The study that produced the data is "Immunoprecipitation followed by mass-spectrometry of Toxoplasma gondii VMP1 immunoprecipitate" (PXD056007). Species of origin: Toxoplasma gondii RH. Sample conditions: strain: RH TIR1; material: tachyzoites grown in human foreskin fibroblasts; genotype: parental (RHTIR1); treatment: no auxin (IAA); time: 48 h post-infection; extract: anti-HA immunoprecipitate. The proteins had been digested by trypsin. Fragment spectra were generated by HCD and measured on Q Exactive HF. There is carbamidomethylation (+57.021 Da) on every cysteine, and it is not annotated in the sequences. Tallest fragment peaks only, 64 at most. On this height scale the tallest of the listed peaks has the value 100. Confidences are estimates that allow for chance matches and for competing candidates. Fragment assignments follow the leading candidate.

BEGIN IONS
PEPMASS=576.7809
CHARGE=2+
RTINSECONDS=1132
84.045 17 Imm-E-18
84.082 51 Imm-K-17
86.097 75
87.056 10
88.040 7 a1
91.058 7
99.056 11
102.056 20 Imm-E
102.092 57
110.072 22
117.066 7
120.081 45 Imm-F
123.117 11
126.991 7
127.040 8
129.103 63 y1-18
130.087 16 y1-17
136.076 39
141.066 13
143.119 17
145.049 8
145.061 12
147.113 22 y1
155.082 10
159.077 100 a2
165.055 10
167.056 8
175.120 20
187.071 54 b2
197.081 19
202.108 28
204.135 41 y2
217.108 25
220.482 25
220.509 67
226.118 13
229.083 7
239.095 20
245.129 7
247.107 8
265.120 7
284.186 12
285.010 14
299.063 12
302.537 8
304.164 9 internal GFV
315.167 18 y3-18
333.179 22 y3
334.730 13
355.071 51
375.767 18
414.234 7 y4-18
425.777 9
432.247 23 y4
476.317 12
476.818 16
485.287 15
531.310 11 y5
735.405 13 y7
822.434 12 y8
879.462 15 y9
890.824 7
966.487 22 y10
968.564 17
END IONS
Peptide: DASGSGFVVEGK (almost certain)
Elemental formula: C49H77N13O19 | Calculated mass: 1151.5459 Da | Precursor error: +1.2 ppm | Explained intensity: 43% | Backbone bonds with an ion: 9 of 11 | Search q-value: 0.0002 | Observed mass: 1151.547 Da | Order not fixed by the main ion series: D1-A2, G6-F7